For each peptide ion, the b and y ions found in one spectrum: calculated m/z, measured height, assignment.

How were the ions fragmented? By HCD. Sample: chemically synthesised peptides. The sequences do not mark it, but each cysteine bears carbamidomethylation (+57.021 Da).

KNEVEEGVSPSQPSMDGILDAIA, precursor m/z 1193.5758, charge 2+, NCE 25
<pre>
471.256 = 10 b4
502.287 = 13 y5
600.299 = 8 b5
729.341 = 17 b6
885.431 = 88 b8
886.394 = 31 b17++
918.460 = 8 y9
942.936 = 18 b18++
972.463 = 78 b9
999.478 = 16 b19++
1056.991 = 38 b20++
1092.510 = 100 b21++
1102.545 = 56 y11
1149.052 = 80 b22++
1284.607 = 44 b12
1414.688 = 13 y14
1501.720 = 6 y15
</pre>

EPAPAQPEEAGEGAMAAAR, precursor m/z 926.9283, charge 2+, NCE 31
<pre>
175.119 = 6 y1
227.103 = 6 b2
246.156 = 3 y2
298.140 = 1 b3
317.193 = 3 y3
388.230 = 3 y4
395.193 = 1 b4
519.271 = 4 y5
590.308 = 1 y6
594.288 = 5 b6
630.288 = 8 y13++
647.329 = 10 y7
694.317 = 2 y14++
776.372 = 3 y8
778.362 = 10 y16++
813.881 = 3 y17++
833.393 = 14 y9
904.431 = 14 y10
1033.473 = 10 y11
1162.516 = 5 y12
1259.568 = 100 y13
1387.627 = 5 y14
1555.717 = 8 y16
1626.754 = 3 y17
</pre>

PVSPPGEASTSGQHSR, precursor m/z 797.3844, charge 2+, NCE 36
<pre>
197.128 = 18 b2
284.160 = 7 b3
607.281 = 41 y12++
655.808 = 100 y13++
671.322 = 7 y6
772.370 = 5 y7
859.402 = 9 y8
930.439 = 27 y9
1116.503 = 15 y11
1213.556 = 60 y12
1310.608 = 18 y13
</pre>

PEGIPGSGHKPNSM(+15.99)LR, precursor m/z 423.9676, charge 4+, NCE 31
<pre>
175.119 = 17 y1
227.103 = 25 b2
261.639 = 2 y4++
284.124 = 60 b3
288.203 = 9 y2
333.512 = 8 y8+++
352.519 = 9 y9+++
367.187 = 12 y6++
381.529 = 10 y10+++
397.208 = 100 b4
400.536 = 2 y11+++
420.211 = 3 b13+++
431.234 = 15 y7++
432.887 = 78 y12+++
435.238 = 5 y3
494.261 = 5 b5
499.764 = 10 y8++
522.270 = 10 y4
528.274 = 17 y9++
529.275 = 11 b11++
551.282 = 13 b6
571.790 = 29 y10++
586.296 = 8 b12++
600.301 = 54 y11++
636.313 = 3 y5
648.828 = 56 y12++
733.366 = 63 y6
861.461 = 10 y7
</pre>

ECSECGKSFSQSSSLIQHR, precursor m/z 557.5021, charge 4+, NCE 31
<pre>
175.119 = 44 y1
277.164 = 20 y4++
290.081 = 22 b2
312.178 = 26 y2
333.706 = 10 y5++
377.113 = 11 b3
377.222 = 18 y6++
420.738 = 20 y7++
440.236 = 100 y3
464.254 = 53 y8++
521.274 = 35 y14+++
528.283 = 19 y9++
553.320 = 78 y4
571.799 = 32 y10++
574.618 = 31 y15+++
617.632 = 17 y16+++
645.333 = 26 y11++
646.643 = 72 y17+++
666.405 = 26 y5
688.849 = 23 y12++
699.986 = 12 y18+++
753.437 = 42 y6
781.408 = 13 y14++
840.469 = 30 y7
861.423 = 32 y15++
927.501 = 30 y8
</pre>

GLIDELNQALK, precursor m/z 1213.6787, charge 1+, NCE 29
<pre>
260.197 = 5 y2
284.197 = 5 b3
331.234 = 9 y3
399.224 = 9 b4
459.293 = 44 y4
528.266 = 43 b5
573.336 = 88 y5
641.350 = 35 b6
686.420 = 55 y6
755.393 = 27 b7
815.462 = 78 y7
883.452 = 47 b8
930.489 = 35 y8
954.489 = 100 b9
1043.573 = 17 y9
1067.573 = 43 b10
</pre>

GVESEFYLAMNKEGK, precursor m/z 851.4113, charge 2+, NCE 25
<pre>
147.113 = 10 y1
157.097 = 34 b2
204.134 = 37 y2
286.140 = 20 b3
333.177 = 16 y3
373.172 = 11 b4
461.272 = 15 y4
502.214 = 15 b5
575.315 = 30 y5
600.808 = 12 y10++
649.283 = 20 b6
665.329 = 11 y11++
706.355 = 51 y6
708.845 = 59 y12++
773.366 = 84 y13++
777.392 = 100 y7
812.346 = 21 b7
822.901 = 15 y14++
890.476 = 78 y8
925.430 = 19 b8
996.467 = 13 b9
1053.540 = 80 y9
1127.508 = 7 b10
1200.608 = 84 y10
1329.651 = 18 y11
1369.646 = 2 b12
1416.683 = 25 y12
1498.688 = 24 b13
1545.725 = 9 y13
1555.710 = 3 b14
</pre>

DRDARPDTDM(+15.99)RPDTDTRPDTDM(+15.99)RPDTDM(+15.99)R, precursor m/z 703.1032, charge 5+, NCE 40
<pre>
175.119 = 26 y1
272.135 = 18 b2
307.654 = 16 b5++
322.154 = 100 y2
356.180 = 9 b6++
375.658 = 3 y6++
387.162 = 55 b3
413.694 = 50 b7++
453.709 = 4 y7++
458.199 = 4 b4
464.218 = 27 b8++
519.895 = 3 b13+++
521.731 = 53 b9++
527.226 = 26 y8++
553.578 = 4 b14+++
580.254 = 16 y14+++
614.300 = 11 b5
652.279 = 7 y16+++
673.299 = 5 b11++
741.303 = 8 y12++
748.330 = 8 b19+++
750.309 = 13 y6
779.339 = 10 b13++
820.354 = 6 b21+++
826.380 = 18 b7
829.863 = 5 b14++
887.376 = 7 b15++
927.428 = 5 b8
1042.449 = 9 y26+++
1042.455 = 9 b9
</pre>

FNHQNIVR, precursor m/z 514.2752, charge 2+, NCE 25
<pre>
175.119 = 12 y1
262.119 = 10 b2
274.187 = 5 y2
383.720 = 100 y6++
387.271 = 2 y3
399.178 = 13 b3
440.741 = 24 y7++
501.314 = 14 y4
527.236 = 5 b4
629.373 = 32 y5
641.279 = 2 b5
754.363 = 3 b6
766.432 = 28 y6
853.432 = 5 b7
880.475 = 2 y7
</pre>

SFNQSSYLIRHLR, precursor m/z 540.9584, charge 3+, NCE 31
<pre>
175.119 = 9 y1
235.108 = 13 b2
288.203 = 1 y2
349.151 = 1 b3
404.269 = 1 y6++
425.262 = 2 y3
485.801 = 3 y7++
529.317 = 11 y8++
572.833 = 37 y9++
636.862 = 27 y10++
693.884 = 100 y11++
767.418 = 2 y12++
</pre>

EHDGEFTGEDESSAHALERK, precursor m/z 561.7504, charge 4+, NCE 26
<pre>
147.113 = 2 y1
267.109 = 4 b2
303.214 = 2 y2
408.662 = 9 b7++
412.741 = 1 y7++
437.172 = 2 b8++
439.157 = 2 b4
456.257 = 4 y8++
476.895 = 4 y13+++
499.773 = 22 y9++
501.694 = 2 b9++
510.578 = 12 y14+++
545.341 = 2 y4
559.601 = 2 y15+++
564.294 = 25 y10++
568.200 = 19 b5
616.378 = 3 y5
621.807 = 69 y11++
686.329 = 31 y12++
714.839 = 100 y13++
753.437 = 2 y6
765.363 = 18 y14++
816.316 = 9 b7
873.337 = 7 b8
998.538 = 2 y9
</pre>

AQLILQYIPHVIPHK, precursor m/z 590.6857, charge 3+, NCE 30
<pre>
147.113 = 12 y1
200.103 = 100 b2
284.172 = 5 y2
313.187 = 47 b3
365.722 = 1 y6++
381.224 = 48 y3
414.248 = 22 y7++
426.271 = 8 b4
470.790 = 4 y8++
494.309 = 11 y4
552.322 = 10 y9++
593.377 = 5 y5
616.351 = 15 y10++
672.893 = 44 y11++
729.435 = 21 y12++
730.436 = 7 y6
785.977 = 29 y13++
827.489 = 94 y7
940.573 = 14 y8
1103.636 = 25 y9
1231.695 = 9 y10
1344.779 = 4 y11
</pre>